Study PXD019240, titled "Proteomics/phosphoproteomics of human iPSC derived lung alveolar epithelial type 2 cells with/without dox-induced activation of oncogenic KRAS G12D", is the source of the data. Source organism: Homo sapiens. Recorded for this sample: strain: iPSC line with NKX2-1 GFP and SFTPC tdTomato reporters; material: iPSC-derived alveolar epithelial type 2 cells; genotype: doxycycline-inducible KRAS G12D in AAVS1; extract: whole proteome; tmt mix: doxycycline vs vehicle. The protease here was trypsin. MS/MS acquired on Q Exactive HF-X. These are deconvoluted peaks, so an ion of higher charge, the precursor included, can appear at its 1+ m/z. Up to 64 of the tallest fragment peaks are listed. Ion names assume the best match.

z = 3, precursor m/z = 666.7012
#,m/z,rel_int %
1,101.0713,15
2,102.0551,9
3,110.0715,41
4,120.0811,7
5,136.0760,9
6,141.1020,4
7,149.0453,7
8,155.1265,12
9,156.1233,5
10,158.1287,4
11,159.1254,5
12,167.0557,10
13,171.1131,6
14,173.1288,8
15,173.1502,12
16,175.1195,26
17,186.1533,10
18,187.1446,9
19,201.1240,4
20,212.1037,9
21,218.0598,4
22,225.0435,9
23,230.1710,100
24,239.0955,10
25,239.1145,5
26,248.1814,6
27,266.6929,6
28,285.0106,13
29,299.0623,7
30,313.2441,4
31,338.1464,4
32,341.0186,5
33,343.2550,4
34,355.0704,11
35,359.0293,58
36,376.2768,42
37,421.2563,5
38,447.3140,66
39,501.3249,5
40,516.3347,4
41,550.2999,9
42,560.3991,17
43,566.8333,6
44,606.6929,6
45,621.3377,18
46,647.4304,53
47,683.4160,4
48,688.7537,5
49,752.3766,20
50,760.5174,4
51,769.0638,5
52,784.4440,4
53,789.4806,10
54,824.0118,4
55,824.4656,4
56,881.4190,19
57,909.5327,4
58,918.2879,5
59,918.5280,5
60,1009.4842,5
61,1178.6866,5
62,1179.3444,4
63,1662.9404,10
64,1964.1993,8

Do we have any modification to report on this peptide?
Yes. Modification list: a TMT 6/10/11-plex tag on K16.

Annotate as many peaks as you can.
376.2768 -> y1, 447.3140 -> y2, 560.3991 -> y3, 647.4304 -> y4, 760.5174 -> y5, 171.1131 -> b2, 421.2563 -> b4, 550.2999 -> b5, 621.3377 -> b6, 752.3766 -> b7, 881.4190 -> b8, 1009.4842 -> b9, 338.1464 -> internal HEA, 101.0713 -> immonium Q, 102.0551 -> immonium E, 110.0715 -> immonium H, 230.1710 -> tag ion

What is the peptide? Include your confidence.
VAIHEAMEQQTISIAK[+229.1629]
Match confidence: very strong, 99%

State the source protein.
DNA replication licensing factor MCM5 (MCM5, P33992), residues 456 to 471.

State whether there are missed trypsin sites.
There are none.